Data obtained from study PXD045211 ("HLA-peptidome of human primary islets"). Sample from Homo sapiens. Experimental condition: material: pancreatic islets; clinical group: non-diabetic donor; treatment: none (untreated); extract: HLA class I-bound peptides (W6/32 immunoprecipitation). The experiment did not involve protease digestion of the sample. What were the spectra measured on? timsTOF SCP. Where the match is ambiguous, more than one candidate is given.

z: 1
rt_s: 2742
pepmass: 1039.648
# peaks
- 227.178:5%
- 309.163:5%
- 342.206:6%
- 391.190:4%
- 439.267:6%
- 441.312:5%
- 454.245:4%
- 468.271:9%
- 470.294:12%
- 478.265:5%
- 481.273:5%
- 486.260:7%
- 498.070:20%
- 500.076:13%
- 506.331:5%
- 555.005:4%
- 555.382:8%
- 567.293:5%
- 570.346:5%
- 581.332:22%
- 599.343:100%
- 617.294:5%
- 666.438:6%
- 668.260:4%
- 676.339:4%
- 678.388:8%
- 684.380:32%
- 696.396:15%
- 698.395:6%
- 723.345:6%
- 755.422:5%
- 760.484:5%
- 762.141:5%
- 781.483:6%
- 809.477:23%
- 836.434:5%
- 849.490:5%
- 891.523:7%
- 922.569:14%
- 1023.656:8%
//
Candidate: ILDKEPIIV
Confidence: high, 99%
Other contenders: none in contention
Formula: C49H86N10O14; Monoisotopic mass: 1038.6325 Da; Matched intensity: 54%; Cleavages seen: 7 of 8; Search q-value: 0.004; Protein match: Membrane-associated guanylate kinase, WW and PDZ domain-containing protein 1 (MAGI1, Q96QZ7); Neutral mass: 1038.641 Da; Order taken from the database: none
Fragment matches:
y4	441.31
y5	570.35
b2	227.18
b3	342.21
b4	470.29
b5	599.34
b6	696.40
b7	809.48
b8	922.57
b5-H2O	581.33
b6-H2O	678.39
a7	781.48
internal LDKE	486.26